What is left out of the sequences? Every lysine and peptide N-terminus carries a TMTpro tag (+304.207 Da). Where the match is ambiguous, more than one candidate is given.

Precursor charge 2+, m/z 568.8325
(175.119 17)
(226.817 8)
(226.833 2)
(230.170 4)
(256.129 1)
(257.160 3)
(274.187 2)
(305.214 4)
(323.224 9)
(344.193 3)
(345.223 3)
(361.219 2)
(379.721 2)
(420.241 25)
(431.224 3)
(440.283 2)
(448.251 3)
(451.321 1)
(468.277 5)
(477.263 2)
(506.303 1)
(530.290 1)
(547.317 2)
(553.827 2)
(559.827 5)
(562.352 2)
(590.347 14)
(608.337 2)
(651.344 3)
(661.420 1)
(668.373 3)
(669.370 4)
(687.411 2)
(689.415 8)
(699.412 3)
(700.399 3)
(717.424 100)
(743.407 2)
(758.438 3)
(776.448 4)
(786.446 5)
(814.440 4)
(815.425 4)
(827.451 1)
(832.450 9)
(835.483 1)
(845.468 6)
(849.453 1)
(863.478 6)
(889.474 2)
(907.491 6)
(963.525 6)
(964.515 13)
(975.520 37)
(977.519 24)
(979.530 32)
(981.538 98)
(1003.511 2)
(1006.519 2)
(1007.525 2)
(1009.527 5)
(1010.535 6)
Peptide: N[+0.9840]GLVSSVR
ID confidence: 99%
Monoisotopic mass: 1135.6522 Da; Precursor mass error: -1.5 ppm; Intensity explained: 42%; Bonds covered: 7 of 7; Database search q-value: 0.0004; Measured neutral mass: 1135.650 Da; Order not shown by the fragments: none
Interpreted peaks: 175.119: y1, 274.187: y2, 361.219: y3, 448.251: y4, 547.317: y5, 717.424: y7, 420.241: b1, 477.263: b2, 590.347: b3, 689.415: b4, 776.448: b5, 863.478: b6, 257.160: y2-NH3, 344.193: y3-NH3, 431.224: y4-NH3, 530.290: y5-NH3, 699.412: y7-H2O, 700.399: y7-NH3, 758.438: b5-H2O, 845.468: b6-H2O, 562.352: a3, 661.420: a4, 835.483: a6, 559.827: p-H2O++, 305.214: tag ion

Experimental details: Proteolysis: trypsin. Recorded on Orbitrap Fusion Lumos.